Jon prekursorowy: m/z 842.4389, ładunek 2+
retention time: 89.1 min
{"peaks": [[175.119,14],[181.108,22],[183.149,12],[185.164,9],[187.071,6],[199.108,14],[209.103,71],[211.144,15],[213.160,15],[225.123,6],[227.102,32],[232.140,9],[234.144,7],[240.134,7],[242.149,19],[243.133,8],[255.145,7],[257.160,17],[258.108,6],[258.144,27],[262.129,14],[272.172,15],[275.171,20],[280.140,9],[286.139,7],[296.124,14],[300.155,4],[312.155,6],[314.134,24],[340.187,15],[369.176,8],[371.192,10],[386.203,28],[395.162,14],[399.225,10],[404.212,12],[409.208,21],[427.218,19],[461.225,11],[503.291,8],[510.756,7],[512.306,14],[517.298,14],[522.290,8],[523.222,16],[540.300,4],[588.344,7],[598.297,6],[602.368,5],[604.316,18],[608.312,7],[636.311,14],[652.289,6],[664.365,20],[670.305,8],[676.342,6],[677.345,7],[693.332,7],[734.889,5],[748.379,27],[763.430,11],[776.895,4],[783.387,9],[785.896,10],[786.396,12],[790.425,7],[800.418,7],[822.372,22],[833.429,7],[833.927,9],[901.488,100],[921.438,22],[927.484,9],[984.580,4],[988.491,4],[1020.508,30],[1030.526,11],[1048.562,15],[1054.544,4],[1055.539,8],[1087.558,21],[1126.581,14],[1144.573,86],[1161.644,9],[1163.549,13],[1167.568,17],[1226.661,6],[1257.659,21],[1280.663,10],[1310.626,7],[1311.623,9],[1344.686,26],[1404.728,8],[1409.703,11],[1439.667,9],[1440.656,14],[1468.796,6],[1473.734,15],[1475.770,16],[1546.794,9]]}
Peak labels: {"275.171": "y2 +QK", "404.212": "y3 +E", "517.298": "y4 +I", "664.365": "y5 +F", "763.430": "y6 +V", "1048.562": "y9 +GEV", "1161.644": "y10 +L", "1404.728": "y12 +DQ", "1475.770": "y13 +A", "1546.794": "y14 +A", "209.103": "b2 +HA", "280.140": "b3 +A", "395.162": "b4 +D", "523.222": "b5 +Q", "636.311": "b6 +L", "693.332": "b7 +G", "822.372": "b8 +E", "921.438": "b9 +V", "461.225": "b9++", "1020.508": "b10 +V", "510.756": "b10++", "1167.568": "b11 +F", "1280.663": "b12 +I", "1409.703": "b13 +E", "257.160": "y2-H2O", "258.144": "y2-NH3", "386.203": "y3-H2O", "262.129": "b3-H2O", "181.108": "a2", "608.312": "a6", "833.429": "precursor-H2O++", "833.927": "precursor-NH3++", "258.108": "internal AAD", "286.139": "internal GEV", "300.155": "internal LGE", "371.192": "internal IEQ", "399.225": "internal LGEV"}
Peptide candidates:
- HAADQLGEVVFIEQK (prob. 0.99)
Mass error: +0.3 ppm | Protein match: Glycine cleavage system H protein (gcvH-2, Q5LLG9) | Observed mass: 1682.863 Da | Residues the ladder does not order: Q14-K15

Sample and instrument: The study's record names Alteromonas macleodii and Ruegeria pomeroyi DSS-3. Experimental condition: strain: DSS-3; material: cells; medium: acetate. enzyme=trypsin. What were the spectra measured on? Orbitrap Fusion.